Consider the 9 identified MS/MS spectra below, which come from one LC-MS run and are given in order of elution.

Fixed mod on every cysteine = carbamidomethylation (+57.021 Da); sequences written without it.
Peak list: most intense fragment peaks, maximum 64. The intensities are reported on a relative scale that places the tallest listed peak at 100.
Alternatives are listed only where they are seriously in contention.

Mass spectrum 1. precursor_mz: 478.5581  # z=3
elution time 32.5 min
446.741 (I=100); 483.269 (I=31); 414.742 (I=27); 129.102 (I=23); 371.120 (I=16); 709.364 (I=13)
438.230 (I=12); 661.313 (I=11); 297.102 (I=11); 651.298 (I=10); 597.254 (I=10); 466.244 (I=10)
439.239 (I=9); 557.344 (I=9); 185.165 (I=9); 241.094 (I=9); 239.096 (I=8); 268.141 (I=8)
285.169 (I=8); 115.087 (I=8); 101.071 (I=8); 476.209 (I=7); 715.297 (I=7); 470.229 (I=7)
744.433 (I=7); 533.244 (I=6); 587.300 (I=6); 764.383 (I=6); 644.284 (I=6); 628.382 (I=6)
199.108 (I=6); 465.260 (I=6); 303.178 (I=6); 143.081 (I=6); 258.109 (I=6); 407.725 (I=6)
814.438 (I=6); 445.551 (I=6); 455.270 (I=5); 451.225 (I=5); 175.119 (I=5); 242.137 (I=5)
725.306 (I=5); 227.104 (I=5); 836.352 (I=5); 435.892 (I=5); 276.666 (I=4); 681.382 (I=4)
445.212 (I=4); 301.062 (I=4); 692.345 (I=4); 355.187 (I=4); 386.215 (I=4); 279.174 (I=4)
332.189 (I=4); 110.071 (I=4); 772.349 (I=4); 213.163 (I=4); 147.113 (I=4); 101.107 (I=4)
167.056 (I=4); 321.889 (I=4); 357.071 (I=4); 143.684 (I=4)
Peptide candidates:
1. QRPTPEQM[Oxidation]M[Oxidation]QR	very strong
Molecular formula: C56H96N20O20S2
Precursor error: -1.8 ppm
Matched intensity: 27%
Order taken from the database: Q1-R2, P3-T4, P5-E6
Annotated peaks: a1 = 101.071, y1 = 175.119, b4++ = 242.137, b2-NH3 = 268.141, b2 = 285.169, y2 = 303.178, b6++ = 355.187, y3-CH4SO = 386.215, a4 = 455.270, b4-H2O = 465.260, b4-NH3 = 466.244, y7++ = 476.209, b4 = 483.269, y4 = 597.254, y5-CH4SO = 661.313, b6-NH3 = 692.345, b6 = 709.364, y5 = 725.306, y6-H2O = 836.352

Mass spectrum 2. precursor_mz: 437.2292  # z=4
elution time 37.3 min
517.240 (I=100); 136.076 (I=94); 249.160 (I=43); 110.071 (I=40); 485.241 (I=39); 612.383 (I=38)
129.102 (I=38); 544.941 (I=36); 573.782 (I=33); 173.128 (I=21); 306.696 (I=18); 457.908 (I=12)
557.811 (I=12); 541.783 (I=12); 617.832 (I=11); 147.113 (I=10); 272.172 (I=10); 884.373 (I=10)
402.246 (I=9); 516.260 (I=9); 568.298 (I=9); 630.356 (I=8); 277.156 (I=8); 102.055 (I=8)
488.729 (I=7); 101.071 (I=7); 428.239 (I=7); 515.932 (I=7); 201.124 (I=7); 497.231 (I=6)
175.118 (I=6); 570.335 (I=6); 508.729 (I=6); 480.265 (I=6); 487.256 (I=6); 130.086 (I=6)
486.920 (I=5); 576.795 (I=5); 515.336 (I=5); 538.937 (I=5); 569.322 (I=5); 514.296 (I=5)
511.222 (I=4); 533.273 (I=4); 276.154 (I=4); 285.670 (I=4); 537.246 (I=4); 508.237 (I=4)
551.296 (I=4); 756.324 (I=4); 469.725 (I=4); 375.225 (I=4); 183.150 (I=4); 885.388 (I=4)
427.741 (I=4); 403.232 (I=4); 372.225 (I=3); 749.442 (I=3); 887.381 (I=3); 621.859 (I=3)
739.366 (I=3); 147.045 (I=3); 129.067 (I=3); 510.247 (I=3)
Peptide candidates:
1. LSSSHVEEQHPIVQR	very strong
Molecular formula: C74H120N24O25
Precursor error: +1.2 ppm
Matched intensity: 31%
Order taken from the database: E7-Q9, V13-Q14
Annotated peaks: immonium Q = 101.071, immonium E = 102.055, immonium H = 110.071, a2 = 173.128, y1 = 175.118, b2 = 201.124, y5++ = 306.696, y6++ = 375.225, y3 = 402.246, y11+++ = 457.908, y12+++ = 486.920, y12+++ isotope = 487.256, y4 = 515.336, y13+++ = 515.932, y14+++ = 544.941, y9++ = 568.298, y5 = 612.383, y10++ = 617.832, y6 = 749.442

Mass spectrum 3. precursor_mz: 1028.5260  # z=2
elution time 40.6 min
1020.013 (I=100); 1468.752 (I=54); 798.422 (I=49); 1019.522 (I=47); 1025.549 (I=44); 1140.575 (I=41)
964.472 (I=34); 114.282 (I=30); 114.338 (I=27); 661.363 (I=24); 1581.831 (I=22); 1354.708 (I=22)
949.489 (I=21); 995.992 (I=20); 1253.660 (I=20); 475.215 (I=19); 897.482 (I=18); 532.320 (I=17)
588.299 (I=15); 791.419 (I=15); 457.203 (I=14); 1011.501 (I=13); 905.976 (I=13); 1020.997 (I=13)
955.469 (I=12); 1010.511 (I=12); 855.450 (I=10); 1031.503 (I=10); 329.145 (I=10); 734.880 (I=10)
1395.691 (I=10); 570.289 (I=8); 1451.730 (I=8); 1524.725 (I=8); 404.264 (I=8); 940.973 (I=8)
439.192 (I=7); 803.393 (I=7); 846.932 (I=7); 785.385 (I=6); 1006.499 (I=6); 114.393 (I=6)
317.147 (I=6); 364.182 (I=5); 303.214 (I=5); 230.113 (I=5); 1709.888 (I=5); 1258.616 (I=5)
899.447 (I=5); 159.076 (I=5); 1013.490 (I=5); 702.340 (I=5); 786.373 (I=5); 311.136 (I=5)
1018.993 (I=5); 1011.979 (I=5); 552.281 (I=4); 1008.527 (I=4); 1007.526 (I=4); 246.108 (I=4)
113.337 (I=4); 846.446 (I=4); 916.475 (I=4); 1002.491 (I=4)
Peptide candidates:
1. SASTQINTIDQVHEQTRK	very strong
Molecular formula: C84H142N28O32
Precursor error: +1.4 ppm
Matched intensity: 78%
Order taken from the database: S1-A2
Annotated peaks: b2 = 159.076, int. TQ = 230.113, b3 = 246.108, y2 = 303.214, int. STQ = 317.147, b4-H2O = 329.145, y3 = 404.264, b5-H2O = 457.203, b5 = 475.215, y4 = 532.320, b6-H2O = 570.289, b6 = 588.299, y5 = 661.363, b7 = 702.340, y12++ = 734.880, b8-H2O = 785.385, y13++ = 791.419, y6 = 798.422, b8 = 803.393, y14-H2O++ = 846.446, y14-NH3++ = 846.932, y14++ = 855.450, y7 = 897.482, b9-NH3 = 899.447, y15++ = 905.976, b9 = 916.475, y16-NH3++ = 940.973, y16++ = 949.489, b17++ = 955.469, y8-NH3 = 1008.527, b10-H2O = 1013.490, p-H2O++ = 1019.522, p-NH3++ = 1020.013, y8 = 1025.549, b10 = 1031.503, y9 = 1140.575, y10 = 1253.660, b12 = 1258.616, y11 = 1354.708, b13 = 1395.691, y12-NH3 = 1451.730, y12 = 1468.752, b14 = 1524.725, y13 = 1581.831, y14 = 1709.888

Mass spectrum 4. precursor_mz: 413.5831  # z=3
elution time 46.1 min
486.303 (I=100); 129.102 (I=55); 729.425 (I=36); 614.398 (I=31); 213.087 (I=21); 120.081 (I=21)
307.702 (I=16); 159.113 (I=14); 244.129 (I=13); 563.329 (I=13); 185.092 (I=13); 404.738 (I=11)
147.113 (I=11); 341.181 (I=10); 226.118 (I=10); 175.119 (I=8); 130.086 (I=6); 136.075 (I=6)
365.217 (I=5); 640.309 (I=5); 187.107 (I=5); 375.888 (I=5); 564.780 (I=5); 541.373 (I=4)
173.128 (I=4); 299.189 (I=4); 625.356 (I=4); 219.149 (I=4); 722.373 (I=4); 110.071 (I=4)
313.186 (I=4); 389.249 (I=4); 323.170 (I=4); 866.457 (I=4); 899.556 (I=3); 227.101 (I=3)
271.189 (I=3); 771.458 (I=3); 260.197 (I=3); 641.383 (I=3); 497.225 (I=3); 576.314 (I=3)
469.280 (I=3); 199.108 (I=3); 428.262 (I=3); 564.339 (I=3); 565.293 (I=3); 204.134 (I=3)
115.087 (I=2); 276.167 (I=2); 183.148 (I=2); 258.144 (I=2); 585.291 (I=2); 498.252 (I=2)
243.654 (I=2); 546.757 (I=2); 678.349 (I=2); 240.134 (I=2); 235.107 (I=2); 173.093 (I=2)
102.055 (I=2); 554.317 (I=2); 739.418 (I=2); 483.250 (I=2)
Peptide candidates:
1. LPEKETPAIIK	strong
Molecular formula: C57H99N13O17
Precursor error: -0.6 ppm
Matched intensity: 21%
Order taken from the database: P2-E3, E5-T6, P7-A8
Annotated peaks: immonium E = 102.055, y1-H2O = 129.102, y1-NH3 = 130.086, y1 = 147.113, a2 = 183.148, y2 = 260.197, y5++ = 271.189, y10+++ = 375.888, y5 = 541.373, y10++ = 563.329, y7 = 771.458, b8 = 866.457, y8 = 899.556

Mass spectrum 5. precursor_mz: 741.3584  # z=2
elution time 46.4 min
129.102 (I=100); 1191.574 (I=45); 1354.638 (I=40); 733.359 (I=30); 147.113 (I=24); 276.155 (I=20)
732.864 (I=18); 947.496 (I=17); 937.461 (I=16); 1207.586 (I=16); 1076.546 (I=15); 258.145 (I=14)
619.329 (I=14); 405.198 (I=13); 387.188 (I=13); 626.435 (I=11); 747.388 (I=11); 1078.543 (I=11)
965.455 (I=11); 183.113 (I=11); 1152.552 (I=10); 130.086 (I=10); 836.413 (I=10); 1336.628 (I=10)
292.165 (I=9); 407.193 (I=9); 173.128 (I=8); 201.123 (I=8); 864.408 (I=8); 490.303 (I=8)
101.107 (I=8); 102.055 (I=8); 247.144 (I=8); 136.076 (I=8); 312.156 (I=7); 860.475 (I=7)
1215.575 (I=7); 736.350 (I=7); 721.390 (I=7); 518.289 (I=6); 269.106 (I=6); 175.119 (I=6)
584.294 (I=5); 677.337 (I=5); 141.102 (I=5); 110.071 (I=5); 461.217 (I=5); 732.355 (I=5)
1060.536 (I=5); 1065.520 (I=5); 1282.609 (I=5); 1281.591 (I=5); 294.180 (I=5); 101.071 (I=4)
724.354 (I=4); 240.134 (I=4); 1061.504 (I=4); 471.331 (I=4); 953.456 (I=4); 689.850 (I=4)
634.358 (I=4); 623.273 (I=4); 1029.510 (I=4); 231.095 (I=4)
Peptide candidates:
1. VTESQTDSGSPVFK	very strong
Molecular formula: C63H100N16O25
Precursor error: -1.6 ppm
Matched intensity: 36%
Order taken from the database: V1-T2, G9-S10, P11-V12
Annotated peaks: immonium Q = 101.071, immonium K = 101.107, immonium E = 102.055, y1-H2O = 129.102, y1-NH3 = 130.086, y1 = 147.113, a2 = 173.128, b2-H2O = 183.113, b2 = 201.123, y2 = 294.180, b3-H2O = 312.156, y4 = 490.303, y6 = 634.358, y7 = 721.390, p-H2O++ = 732.355, y8 = 836.413, y9 = 937.461, y10 = 1065.520, y11 = 1152.552, y12 = 1281.591

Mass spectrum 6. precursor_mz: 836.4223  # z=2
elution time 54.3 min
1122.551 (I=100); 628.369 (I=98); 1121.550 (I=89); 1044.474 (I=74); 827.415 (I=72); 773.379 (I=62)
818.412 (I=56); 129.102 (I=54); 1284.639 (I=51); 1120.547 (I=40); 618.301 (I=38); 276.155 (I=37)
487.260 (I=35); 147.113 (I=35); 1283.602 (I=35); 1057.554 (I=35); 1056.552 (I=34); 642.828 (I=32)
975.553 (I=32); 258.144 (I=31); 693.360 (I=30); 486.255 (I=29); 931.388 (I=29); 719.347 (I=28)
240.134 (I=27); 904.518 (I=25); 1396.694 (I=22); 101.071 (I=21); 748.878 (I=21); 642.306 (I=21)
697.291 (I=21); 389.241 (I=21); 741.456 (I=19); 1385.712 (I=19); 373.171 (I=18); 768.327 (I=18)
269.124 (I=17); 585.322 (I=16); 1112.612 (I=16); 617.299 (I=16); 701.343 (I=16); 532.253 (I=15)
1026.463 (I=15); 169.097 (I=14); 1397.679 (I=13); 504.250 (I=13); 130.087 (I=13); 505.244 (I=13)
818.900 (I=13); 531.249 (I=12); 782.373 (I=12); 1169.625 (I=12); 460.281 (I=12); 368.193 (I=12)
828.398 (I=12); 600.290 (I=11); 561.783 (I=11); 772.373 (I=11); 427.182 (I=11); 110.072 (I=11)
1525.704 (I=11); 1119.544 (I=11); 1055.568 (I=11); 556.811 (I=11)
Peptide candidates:
1. GTQTDGHAYIPAAIEK	very strong
Molecular formula: C73H114N20O25
Precursor error: +2.2 ppm
Matched intensity: 53%
Order taken from the database: G1-Q3, P11-A12
Annotated peaks: immonium Q = 101.071, immonium H = 110.072, y1-H2O = 129.102, y1-NH3 = 130.087, y1 = 147.113, int. PA = 169.097, int. PAA = 240.134, y2-H2O = 258.144, b3-H2O = 269.124, y2 = 276.155, y3 = 389.241, y4 = 460.281, y10++ = 556.811, y11++ = 585.322, y6 = 628.369, b13++ = 642.306, y12++ = 642.828, y13++ = 693.360, b7 = 697.291, y7 = 741.456, y14-NH3++ = 748.878, b8 = 768.327, p-H2O++ = 827.415, y8 = 904.518, b9 = 931.388, y9 = 975.553, b10-H2O = 1026.463, b10 = 1044.474, y10 = 1112.612, y11 = 1169.625, b13 = 1283.602, y13 = 1385.712, b14 = 1396.694

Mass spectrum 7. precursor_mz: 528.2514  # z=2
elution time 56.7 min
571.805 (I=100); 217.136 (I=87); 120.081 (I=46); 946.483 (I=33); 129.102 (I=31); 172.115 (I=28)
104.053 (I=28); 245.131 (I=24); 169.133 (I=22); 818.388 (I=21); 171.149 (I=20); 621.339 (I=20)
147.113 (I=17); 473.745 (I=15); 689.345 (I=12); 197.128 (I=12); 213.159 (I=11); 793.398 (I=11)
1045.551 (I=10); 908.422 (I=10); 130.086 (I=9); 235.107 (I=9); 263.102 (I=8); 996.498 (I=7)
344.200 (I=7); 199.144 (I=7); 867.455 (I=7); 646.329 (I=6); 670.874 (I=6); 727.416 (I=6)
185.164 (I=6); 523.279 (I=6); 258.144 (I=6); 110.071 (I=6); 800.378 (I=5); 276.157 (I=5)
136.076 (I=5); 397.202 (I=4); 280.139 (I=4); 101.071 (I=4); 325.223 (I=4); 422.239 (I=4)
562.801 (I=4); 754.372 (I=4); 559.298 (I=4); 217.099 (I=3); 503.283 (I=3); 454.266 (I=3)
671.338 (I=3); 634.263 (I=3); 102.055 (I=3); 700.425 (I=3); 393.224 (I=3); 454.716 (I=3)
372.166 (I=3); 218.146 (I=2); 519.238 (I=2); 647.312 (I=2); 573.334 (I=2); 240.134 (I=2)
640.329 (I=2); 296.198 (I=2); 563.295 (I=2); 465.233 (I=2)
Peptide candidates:
1. FDFSHFQK	very strong
Molecular formula: C51H66N12O13
Precursor error: +1.0 ppm
Matched intensity: 24%
Order taken from the database: F6-Q7
Annotated peaks: immonium Q = 101.071, immonium H = 110.071, immonium F = 120.081, y1-H2O = 129.102, y1-NH3 = 130.086, y1 = 147.113, a2 = 235.107, y2-NH3 = 258.144, b2 = 263.102, y6++ = 397.202, y3 = 422.239, y7++ = 454.716, y4 = 559.298, b5 = 634.263, y5 = 646.329, y6 = 793.398, y7 = 908.422
Likely co-fragmented peptide: MIVVPVKEGENIEK, 3+, precursor 528.96. Ions: b2 = 245.131, y2 = 276.157, b3 = 344.200, y4 = 503.283, y6 = 689.345, y7 = 818.388, y8 = 946.483, y9 = 1045.551

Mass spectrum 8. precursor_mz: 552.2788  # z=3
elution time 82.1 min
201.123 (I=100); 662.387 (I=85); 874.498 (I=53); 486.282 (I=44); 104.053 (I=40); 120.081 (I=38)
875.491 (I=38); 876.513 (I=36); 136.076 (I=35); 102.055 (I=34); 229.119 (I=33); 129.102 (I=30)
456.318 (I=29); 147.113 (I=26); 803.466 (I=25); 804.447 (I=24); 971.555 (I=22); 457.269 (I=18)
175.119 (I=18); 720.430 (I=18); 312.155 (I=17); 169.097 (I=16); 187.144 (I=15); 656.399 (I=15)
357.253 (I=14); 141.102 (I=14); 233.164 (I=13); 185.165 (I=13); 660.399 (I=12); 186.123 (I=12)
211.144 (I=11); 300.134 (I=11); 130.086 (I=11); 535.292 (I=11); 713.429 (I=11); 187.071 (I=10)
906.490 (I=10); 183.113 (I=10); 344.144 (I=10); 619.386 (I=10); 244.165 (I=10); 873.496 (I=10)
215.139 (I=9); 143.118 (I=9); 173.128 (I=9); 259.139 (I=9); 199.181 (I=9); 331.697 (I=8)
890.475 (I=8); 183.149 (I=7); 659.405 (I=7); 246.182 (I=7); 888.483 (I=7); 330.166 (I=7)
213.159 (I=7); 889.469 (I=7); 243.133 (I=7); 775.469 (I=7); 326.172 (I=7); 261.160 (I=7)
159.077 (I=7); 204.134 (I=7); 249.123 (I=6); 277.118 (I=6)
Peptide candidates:
1. ETIEFEGETYPLVK	strong
Molecular formula: C76H115N15O26
Precursor error: +0.5 ppm
Matched intensity: 24%
Order taken from the database: E1-E6, G7-E8, P11-L12
Annotated peaks: a1 = 102.055, immonium F = 120.081, y1-H2O = 129.102, y1-NH3 = 130.086, immonium Y = 136.076, y1 = 147.113, y2 = 246.182, b3-H2O = 326.172, y4 = 456.318, y5 = 619.386, y6 = 720.430, y8-H2O = 888.483, y8-NH3 = 889.469, y8-NH3 isotope = 890.475, y8 = 906.490
Likely co-fragmented peptide: MPAFGELPLK, 2+, precursor 551.80. Ions: y3 = 357.253, y6 = 656.399, y7 = 803.466, y8 = 874.498, y9 = 971.555

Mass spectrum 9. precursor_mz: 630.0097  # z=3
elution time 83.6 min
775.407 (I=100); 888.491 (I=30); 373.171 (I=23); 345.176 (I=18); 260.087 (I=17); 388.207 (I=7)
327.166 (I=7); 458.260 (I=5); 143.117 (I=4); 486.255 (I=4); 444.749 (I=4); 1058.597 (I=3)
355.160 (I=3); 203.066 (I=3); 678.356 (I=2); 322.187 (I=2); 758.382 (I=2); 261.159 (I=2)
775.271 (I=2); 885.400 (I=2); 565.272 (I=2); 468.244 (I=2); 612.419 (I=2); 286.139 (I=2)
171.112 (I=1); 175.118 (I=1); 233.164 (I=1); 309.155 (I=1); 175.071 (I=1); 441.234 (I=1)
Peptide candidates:
1. LGDNATAIEYLDPIVKR	strong
Molecular formula: C84H138N22O27
Precursor error: -1.5 ppm
Matched intensity: 4%
Order taken from the database: L1-G2, N4-D12, P13-K16
Annotated peaks: a2 = 143.117, b2 = 171.112, y1 = 175.118, b3 = 286.139, y5 = 612.419
Likely co-fragmented peptide: SDGIIPLNEFR, 2+, precursor 630.83. Ions: b2 = 203.066, b3 = 260.087, y2 = 322.187, b4 = 373.171, b5 = 486.255, y4 = 565.272, y5 = 678.356, y6 = 775.407, y7 = 888.491, y9 = 1058.597

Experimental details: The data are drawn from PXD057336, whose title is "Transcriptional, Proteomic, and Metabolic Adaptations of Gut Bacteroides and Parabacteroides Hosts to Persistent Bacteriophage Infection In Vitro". Proteolysis was carried out with trypsin. For these measurements the instrument was Orbitrap Exploris 480 and fragmentation was done by HCD.